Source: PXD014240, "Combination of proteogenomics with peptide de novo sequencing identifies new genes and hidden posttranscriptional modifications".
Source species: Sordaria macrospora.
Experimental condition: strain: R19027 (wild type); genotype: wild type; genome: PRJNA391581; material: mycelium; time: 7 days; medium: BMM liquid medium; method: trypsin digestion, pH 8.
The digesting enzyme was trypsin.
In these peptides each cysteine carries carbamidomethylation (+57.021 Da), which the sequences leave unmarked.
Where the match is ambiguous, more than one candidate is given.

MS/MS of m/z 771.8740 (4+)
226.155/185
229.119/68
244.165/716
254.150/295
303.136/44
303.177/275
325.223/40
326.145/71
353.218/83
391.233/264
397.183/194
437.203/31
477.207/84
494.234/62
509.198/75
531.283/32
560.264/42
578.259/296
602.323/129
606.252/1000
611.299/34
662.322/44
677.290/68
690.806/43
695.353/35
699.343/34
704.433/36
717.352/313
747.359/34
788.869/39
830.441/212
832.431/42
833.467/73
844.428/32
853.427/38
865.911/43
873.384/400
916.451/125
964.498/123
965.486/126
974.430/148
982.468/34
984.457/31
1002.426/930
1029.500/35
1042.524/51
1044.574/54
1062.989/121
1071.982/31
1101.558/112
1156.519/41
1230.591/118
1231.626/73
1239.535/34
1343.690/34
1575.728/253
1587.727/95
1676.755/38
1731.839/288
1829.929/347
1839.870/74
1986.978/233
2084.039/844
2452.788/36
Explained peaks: y2 (244.165); y3 (391.233); y6 (704.433); y7 (833.467); y8 (964.498); y9 (1101.558); y11 (1343.690); y14^2+ (865.911); y15 (1829.929); b3 (326.145); b4 (397.183); b5 (494.234); b7 (662.322); b10 (873.384); b10^2+ (437.203); b11 (1002.426); b13 (1156.519); y2-H2O (226.155); a11 (974.430); int PGV (254.150); int PGVV (353.218); int PPAD(-18.01)GG (477.207); int PAD(-18.01)GGE (509.198); int PGVVEE (611.299)
Rank 1: TSHAPPAD(-18.01)GGEPGVVEEELEHMELTVFPK, probable, 85%
Modifications: dehydration on D8
Elemental formula: C136H206N34O46S
Theoretical neutral mass: 3083.4546 Da
Error: +4.0 ppm
Share of listed intensity explained: 45%
Bonds covered: 16 of 28
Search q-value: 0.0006
Organism: Sordaria macrospora
Precursor neutral mass: 3083.467 Da
Order not fixed by the main ion series: T1-H3, P6-A7, D8-G10, P12-G13, L19-E20, L24-V26, P28-K29